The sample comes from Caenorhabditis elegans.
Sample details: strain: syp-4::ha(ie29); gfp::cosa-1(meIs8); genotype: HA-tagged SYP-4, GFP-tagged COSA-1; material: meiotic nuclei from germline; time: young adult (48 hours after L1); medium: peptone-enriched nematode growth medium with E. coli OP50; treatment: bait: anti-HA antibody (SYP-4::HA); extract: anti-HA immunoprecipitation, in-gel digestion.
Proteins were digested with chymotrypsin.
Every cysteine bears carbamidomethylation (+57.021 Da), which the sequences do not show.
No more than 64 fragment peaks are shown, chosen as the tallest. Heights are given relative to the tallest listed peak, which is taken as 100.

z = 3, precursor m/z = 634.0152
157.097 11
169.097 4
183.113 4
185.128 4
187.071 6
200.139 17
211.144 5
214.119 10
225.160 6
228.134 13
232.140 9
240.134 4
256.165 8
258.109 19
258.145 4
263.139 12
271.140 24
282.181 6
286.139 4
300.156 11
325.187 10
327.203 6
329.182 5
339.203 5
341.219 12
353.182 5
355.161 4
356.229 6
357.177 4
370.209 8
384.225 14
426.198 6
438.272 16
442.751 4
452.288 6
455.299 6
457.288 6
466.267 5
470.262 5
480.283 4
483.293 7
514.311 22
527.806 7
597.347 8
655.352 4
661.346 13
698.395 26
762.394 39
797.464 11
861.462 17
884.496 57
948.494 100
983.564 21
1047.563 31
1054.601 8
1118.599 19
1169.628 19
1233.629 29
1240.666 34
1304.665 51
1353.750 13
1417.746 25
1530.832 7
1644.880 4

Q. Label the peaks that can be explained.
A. 157.097 (b2); 185.128 (int(LA)); 187.071 (int(AD)); 200.139 (int(NL-CO)); 214.119 (int(VN)); 228.134 (int(NL)); 232.140 (y2); 240.134 (int(AVS-H2O)); 256.165 (b3); 258.109 (int(ADA)); 258.145 (int(AVS)); 271.140 (int(GVN)); 286.139 (int(DAV)); 300.156 (int(LAD)); 327.203 (int(VNL)); 341.219 (int(NLL)); 353.182 (b4-NH3); 357.177 (int(ADAV)); 370.209 (b4); 384.225 (int(GVNL)); 455.299 (a5); 457.288 (y4); 466.267 (b5-NH3); 483.293 (b5); 514.311 (y5); 597.347 (y6-CH4SO); 661.346 (y6); 698.395 (y7-CH4SO); 762.394 (y7); 797.464 (y8-CH4SO); 861.462 (y8); 884.496 (y9-CH4SO); 948.494 (y9); 983.564 (y10-CH4SO); 1047.563 (y10); 1054.601 (y11-CH4SO); 1118.599 (y11); 1169.628 (y12-CH4SO); 1233.629 (y12); 1240.666 (y13-CH4SO); 1304.665 (y13); 1353.750 (y14-CH4SO); 1417.746 (y14); 1530.832 (y15); 1644.880 (y16)

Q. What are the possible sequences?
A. VGVNLLADAVSVTM(+15.99)GPKGR
How sure: 99%
Runners-up: none found

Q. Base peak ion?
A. For m/z 948.494, the assignment is y9: the last 9 residues (SVTMGPKGR), charge 1+.